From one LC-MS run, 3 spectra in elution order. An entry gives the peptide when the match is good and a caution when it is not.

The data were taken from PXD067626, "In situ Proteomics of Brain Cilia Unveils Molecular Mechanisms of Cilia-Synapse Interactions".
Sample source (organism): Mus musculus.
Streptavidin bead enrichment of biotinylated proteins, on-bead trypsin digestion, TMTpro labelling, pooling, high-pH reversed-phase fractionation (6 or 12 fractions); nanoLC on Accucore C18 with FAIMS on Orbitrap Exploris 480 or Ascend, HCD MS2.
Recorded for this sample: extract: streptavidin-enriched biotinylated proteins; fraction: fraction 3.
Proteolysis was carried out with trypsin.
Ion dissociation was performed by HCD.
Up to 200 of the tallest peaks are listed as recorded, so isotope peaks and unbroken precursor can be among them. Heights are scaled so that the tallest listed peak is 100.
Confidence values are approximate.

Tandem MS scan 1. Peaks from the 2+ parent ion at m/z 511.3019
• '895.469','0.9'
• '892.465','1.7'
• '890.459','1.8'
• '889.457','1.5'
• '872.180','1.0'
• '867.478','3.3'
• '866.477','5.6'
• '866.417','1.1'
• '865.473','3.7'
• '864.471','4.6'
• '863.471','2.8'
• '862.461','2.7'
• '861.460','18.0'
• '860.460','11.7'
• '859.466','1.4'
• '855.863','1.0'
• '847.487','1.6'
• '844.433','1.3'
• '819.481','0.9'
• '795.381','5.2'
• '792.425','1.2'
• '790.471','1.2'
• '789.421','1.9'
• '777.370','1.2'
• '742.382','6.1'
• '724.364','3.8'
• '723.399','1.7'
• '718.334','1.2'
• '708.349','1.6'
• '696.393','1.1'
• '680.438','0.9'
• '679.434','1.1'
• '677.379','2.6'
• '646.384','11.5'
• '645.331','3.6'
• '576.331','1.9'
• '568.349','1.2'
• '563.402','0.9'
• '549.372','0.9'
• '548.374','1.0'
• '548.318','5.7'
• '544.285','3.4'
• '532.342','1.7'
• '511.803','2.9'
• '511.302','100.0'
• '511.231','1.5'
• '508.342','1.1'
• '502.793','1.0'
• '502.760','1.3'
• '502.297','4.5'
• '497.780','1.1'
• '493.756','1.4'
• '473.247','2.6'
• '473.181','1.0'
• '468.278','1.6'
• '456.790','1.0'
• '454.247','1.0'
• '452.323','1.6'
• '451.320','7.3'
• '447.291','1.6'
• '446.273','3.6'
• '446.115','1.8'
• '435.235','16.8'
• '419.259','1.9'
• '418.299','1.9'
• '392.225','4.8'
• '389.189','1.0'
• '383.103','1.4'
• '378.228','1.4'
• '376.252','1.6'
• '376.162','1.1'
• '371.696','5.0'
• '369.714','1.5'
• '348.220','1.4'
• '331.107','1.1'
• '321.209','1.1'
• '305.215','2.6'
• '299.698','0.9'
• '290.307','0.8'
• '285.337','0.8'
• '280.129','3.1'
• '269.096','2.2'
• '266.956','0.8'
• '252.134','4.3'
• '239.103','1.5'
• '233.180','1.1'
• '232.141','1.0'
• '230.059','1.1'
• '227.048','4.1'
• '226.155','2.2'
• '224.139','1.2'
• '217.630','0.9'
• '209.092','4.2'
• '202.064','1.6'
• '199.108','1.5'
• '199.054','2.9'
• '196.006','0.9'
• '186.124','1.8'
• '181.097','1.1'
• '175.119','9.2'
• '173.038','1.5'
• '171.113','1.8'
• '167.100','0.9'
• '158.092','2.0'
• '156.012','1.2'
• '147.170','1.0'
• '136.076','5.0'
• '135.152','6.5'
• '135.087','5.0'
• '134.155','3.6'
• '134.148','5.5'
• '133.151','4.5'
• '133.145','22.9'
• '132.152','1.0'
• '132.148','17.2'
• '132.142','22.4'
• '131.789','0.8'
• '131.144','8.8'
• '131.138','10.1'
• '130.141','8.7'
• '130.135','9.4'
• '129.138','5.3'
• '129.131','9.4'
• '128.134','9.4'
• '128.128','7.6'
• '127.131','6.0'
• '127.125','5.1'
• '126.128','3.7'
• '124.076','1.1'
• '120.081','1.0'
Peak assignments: 175.12: y1 | 232.14: y2 | 446.27: y4 | 376.25: b1 | 447.29: b2 | 576.33: b3 | 677.38: b4 | 790.47: b5 | 847.49: b6 | 158.09: y1-NH3 | 502.30: parent-H2O^2 | 511.30: parent^2 | 305.22: cleaved tag | 126.13: reporter ion | 127.13: reporter ion | 127.13: reporter ion | 128.13: reporter ion | 128.13: reporter ion | 129.13: reporter ion | 129.14: reporter ion | 130.14: reporter ion | 130.14: reporter ion | 131.14: reporter ion | 131.14: reporter ion | 132.14: reporter ion | 132.15: reporter ion | 132.15: reporter ion | 133.15: reporter ion | 133.15: reporter ion | 134.15: reporter ion | 134.16: reporter ion | 135.15: reporter ion | 511.80: parent^2+i
Proposed peptide: [TMTpro]-AAETLGR (prob. 0.60)

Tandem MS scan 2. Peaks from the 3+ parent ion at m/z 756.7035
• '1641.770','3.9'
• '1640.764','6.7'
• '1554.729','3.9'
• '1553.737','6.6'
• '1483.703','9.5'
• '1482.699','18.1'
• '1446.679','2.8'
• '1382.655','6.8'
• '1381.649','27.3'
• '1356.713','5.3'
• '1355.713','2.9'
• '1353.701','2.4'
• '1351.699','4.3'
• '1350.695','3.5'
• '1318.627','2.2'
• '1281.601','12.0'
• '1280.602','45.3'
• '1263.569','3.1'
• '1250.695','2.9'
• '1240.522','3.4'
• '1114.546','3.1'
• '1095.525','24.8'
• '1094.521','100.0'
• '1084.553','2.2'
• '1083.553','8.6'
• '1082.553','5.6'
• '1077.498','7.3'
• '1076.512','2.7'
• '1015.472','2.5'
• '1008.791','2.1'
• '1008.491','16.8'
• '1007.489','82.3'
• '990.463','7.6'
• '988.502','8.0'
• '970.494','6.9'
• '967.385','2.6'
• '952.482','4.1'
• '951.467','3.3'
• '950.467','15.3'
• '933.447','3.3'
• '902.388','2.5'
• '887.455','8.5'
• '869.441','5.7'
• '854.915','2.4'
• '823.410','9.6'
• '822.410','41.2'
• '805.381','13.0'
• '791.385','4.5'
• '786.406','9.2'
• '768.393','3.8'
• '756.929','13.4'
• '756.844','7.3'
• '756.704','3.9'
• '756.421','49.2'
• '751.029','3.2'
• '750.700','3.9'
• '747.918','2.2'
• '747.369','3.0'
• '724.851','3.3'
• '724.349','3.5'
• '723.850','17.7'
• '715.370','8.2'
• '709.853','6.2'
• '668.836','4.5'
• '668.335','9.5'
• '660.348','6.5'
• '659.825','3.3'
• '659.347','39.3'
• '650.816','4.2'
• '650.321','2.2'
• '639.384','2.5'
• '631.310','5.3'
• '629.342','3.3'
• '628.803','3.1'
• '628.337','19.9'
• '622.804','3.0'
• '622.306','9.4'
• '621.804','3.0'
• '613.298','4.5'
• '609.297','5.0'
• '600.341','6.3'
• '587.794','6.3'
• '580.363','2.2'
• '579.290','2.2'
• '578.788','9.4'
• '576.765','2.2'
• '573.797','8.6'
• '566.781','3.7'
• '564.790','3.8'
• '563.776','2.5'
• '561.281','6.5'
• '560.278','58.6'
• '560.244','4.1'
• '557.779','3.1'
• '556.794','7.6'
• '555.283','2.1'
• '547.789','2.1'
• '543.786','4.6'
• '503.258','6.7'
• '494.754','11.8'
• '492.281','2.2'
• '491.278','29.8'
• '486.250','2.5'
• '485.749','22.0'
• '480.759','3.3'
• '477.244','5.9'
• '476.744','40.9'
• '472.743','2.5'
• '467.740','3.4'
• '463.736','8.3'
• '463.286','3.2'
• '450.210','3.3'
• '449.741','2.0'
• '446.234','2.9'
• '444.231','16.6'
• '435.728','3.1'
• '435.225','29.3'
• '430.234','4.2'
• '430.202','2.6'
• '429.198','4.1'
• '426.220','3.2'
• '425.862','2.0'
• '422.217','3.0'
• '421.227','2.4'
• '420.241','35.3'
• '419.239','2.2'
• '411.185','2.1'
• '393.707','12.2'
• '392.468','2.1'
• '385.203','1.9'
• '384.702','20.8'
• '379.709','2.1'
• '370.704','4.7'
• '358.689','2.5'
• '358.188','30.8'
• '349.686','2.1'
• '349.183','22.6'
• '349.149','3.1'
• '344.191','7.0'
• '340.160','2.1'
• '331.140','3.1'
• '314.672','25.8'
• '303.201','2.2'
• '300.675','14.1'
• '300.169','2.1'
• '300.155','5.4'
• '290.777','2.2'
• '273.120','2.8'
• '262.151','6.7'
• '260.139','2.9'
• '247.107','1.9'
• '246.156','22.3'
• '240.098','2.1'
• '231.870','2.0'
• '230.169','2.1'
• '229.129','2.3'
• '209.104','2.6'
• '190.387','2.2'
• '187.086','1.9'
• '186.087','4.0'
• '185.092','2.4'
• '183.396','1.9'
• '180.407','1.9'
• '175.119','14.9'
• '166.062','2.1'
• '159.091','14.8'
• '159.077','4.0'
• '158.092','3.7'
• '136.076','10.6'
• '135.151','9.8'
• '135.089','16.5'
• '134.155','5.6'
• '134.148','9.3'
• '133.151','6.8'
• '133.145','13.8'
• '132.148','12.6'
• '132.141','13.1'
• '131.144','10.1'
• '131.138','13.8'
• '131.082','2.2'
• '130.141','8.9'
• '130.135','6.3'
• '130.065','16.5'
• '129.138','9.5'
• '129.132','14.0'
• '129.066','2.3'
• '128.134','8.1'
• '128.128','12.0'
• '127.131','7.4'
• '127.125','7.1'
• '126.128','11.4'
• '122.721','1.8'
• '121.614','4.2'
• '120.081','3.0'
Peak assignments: none
Proposed peptide: not identified

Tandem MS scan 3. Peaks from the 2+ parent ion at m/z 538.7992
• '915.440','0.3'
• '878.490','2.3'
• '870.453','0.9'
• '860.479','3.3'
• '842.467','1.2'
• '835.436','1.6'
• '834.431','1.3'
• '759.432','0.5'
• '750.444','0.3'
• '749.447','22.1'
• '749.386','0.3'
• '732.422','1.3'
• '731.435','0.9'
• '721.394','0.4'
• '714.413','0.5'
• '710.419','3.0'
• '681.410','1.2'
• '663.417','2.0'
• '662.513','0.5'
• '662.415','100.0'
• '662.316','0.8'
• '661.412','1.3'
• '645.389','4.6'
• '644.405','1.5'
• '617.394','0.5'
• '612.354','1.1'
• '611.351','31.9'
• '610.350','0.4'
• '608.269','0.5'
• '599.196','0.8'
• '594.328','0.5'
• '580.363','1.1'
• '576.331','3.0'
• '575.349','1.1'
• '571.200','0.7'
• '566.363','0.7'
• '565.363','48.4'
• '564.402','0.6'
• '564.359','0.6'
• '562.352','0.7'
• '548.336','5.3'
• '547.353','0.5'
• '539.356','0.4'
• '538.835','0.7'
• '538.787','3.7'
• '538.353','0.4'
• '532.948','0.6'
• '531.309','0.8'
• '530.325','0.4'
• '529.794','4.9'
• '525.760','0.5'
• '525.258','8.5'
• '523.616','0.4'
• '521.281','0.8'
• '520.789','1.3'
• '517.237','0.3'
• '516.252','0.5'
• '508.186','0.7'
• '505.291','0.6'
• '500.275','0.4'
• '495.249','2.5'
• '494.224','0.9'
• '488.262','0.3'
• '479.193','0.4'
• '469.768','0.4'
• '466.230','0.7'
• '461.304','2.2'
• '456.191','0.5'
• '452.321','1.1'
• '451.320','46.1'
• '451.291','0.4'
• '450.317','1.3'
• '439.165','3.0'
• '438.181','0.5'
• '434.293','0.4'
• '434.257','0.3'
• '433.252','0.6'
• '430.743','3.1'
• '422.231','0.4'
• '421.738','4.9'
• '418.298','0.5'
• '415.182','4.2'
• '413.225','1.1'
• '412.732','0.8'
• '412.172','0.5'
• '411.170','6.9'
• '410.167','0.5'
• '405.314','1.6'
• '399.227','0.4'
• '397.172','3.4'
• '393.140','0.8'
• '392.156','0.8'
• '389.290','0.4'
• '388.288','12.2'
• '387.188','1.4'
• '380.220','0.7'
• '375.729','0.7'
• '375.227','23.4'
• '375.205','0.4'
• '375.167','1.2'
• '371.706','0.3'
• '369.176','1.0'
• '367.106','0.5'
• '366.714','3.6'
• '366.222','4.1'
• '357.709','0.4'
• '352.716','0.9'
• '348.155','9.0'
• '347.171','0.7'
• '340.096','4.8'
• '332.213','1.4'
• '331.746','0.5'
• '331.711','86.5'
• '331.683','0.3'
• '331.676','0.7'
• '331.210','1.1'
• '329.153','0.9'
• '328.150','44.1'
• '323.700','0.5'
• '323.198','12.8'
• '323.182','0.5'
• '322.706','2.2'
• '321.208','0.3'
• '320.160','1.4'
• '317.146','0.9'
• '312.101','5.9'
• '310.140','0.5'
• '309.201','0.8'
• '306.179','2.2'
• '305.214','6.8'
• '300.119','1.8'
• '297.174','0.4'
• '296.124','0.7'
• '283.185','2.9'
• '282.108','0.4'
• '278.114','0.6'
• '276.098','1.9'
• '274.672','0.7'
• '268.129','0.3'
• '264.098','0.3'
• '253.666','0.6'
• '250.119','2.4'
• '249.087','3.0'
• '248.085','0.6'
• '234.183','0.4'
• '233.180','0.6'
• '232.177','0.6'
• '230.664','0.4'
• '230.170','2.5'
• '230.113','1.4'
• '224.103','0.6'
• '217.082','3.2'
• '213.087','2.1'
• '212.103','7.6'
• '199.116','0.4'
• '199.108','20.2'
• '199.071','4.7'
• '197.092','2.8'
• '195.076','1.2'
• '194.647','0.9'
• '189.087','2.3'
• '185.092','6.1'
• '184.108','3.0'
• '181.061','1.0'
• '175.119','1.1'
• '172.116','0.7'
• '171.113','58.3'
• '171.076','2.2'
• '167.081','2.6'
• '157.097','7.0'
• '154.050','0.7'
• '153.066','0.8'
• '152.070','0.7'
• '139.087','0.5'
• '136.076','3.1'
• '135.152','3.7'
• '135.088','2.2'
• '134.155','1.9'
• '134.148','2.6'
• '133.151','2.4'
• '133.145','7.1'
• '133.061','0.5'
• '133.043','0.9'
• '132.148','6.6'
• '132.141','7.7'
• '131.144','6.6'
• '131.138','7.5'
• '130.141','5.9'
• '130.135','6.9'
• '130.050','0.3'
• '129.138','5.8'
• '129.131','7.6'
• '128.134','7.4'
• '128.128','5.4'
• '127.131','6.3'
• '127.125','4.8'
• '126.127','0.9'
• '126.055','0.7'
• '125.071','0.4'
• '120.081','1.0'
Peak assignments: none
Proposed peptide: unidentified